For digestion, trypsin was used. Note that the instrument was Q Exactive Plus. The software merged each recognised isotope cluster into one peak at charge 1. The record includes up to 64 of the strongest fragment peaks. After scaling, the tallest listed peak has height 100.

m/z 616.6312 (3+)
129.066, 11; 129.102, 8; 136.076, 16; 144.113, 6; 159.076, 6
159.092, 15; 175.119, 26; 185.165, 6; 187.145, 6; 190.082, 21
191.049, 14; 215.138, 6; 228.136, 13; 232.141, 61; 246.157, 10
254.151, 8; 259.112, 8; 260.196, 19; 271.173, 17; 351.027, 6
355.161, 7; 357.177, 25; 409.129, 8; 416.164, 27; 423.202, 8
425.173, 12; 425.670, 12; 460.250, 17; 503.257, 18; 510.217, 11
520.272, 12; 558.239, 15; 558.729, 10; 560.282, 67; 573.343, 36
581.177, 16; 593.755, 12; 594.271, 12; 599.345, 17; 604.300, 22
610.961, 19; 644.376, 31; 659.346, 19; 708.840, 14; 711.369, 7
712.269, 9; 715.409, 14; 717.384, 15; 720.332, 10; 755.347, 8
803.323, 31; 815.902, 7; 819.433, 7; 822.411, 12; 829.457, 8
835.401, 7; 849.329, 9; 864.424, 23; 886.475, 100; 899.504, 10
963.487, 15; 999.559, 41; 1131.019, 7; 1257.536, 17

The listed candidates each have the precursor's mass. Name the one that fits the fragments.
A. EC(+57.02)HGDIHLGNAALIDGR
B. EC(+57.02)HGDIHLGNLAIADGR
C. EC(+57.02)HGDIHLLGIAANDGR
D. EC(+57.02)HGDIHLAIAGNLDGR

It's A: EC(+57.02)HGDIHLGNAALIDGR. Ion matches (b and y): 14 for A, 11 for B, 8 for C and 9 for D.

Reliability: 99%
Marked peaks:
  175.12 y1
  232.14 y2
  409.13 b3-H2O
  416.16 b7-H2O++
  423.20 int(HGDI)
  425.17 b7++
  460.25 y4
  510.22 b9++
  520.27 y15+++
  558.24 b10-H2O++
  558.73 b10-NH3++
  573.34 y5
  581.18 b5-H2O
  593.76 b11-H2O++
  610.96 precursor-NH3+++
  644.38 y6
  711.37 y14++
  712.27 b6
  715.41 y7
  829.46 y8
  849.33 b7
  886.48 y9
  999.56 y10
  1257.54 b12-H2O